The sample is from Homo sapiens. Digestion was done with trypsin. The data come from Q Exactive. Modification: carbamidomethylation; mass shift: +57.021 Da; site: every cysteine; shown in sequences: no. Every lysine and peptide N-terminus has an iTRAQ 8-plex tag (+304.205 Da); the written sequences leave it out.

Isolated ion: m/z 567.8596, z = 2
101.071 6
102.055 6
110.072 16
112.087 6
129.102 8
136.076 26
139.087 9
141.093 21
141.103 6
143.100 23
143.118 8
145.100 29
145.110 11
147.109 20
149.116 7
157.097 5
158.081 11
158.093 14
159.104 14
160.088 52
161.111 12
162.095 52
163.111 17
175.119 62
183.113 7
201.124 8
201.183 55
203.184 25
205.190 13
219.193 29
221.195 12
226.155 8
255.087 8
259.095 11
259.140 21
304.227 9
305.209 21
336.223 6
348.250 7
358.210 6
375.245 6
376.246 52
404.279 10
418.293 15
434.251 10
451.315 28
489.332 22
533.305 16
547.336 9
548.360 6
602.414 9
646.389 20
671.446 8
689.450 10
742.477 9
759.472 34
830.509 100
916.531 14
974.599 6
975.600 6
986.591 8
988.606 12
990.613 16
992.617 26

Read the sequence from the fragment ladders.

For precursor m/z 567.8596 and charge 2+: neutral mass 1133.705 Da.

y ions: C-terminus first, starting mass water plus a proton (19.018):
y1 175.119: +156.101 = R
y(n) 533.305: +358.186 = a gap, left open
y(n) 646.389: +113.084 = L/I
y(n) 759.472: +113.083 = L/I
Subtracting the last y ion from MH+: 375.24 = A with the terminal +304.21

b series from the N-terminal end, starting value H+ (1.007):
b1 376.246: +375.239 = A with the terminal +304.21
b2 489.332: +113.086 = L/I
b3 602.414: +113.082 = L/I
b4 689.450: +87.036 = S

Joining the ladders at b 689.450 and y 175.119: 271.15 = a gap, left open

Combined: ALLS<gap 271.15>R. These steps give only the mass of each gap. L = Leu or Ile.

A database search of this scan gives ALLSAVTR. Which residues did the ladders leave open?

271.15: AVT, 271.153 by calculation
The whole peptide comes to 1133.708 Da, against 1133.705 measured.

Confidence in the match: 99%
Peak labels:
* 112.087 = R-NH3 immonium
* 158.093 = y1-NH3
* 175.119 = y1
* 259.140 = y2-NH3
* 348.250 = a1
* 358.210 = y3-NH3
* 376.246 = b1
* 489.332 = b2
* 533.305 = y5
* 602.414 = b3
* 646.389 = y6
* 671.446 = b4-H2O
* 689.450 = b4
* 742.477 = b5-H2O
* 759.472 = y7